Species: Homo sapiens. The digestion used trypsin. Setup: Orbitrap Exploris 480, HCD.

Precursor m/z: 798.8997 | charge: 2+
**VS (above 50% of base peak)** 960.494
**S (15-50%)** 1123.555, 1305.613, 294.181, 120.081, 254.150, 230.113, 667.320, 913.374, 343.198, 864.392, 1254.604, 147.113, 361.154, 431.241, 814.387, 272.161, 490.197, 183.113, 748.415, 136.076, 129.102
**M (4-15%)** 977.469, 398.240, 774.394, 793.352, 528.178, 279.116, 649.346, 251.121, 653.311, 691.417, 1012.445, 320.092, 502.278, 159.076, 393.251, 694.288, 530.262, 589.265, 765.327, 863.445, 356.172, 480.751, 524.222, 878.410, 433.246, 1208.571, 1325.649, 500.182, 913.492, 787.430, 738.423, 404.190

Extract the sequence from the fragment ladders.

The precursor m/z of 798.8997 at charge 2+ translates to a neutral mass of 1595.785 Da.

For the y series, read from the C-terminus and start from water plus a proton (19.018):
y1 147.113: +128.095 = K
y2 294.181: +147.068 = F
y3 431.241: +137.060 = H
y4 502.278: +71.037 = A
y5 649.346: +147.068 = F
y6 748.415: +99.069 = V
y7 863.445: +115.030 = D
y8 960.494: +97.049 = P
y9 1123.555: +163.061 = Y
y10 1254.604: +131.049 = M
Remaining mass between the last y ion and MH+: 342.19 = maybe R + W; order not shown

The b series is read from the N-terminus and starts from a proton (1.007):
b ion 272.161: +271.154 = a gap, left open
b ion 343.198: +71.037 = A

From these steps alone: [271.154]AMYPDVFAHFK.

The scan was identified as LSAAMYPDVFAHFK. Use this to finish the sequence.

Gap 271.154 -> LSA (271.153)
Peptide mass: 1595.781 Da (calculated).

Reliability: 0.99
Fragment matches: 120.081 is imm. F; 129.102 is y1-H2O; 136.076 is imm. Y; 147.113 is y1; 159.076 is SA internal; 183.113 is b2-H2O; 230.113 is SAA internal; 254.150 is b3-H2O; 272.161 is b3; 294.181 is y2; 343.198 is b4; 356.172 is FAH internal; 361.154 is SAAM internal; 431.241 is y3; 480.751 is y8++; 502.278 is y4; 530.262 is PDVFA internal; 649.346 is y5; 667.320 is PDVFAH internal; 748.415 is y6; 863.445 is y7; 960.494 is y8; 1123.555 is y9; 1254.604 is y10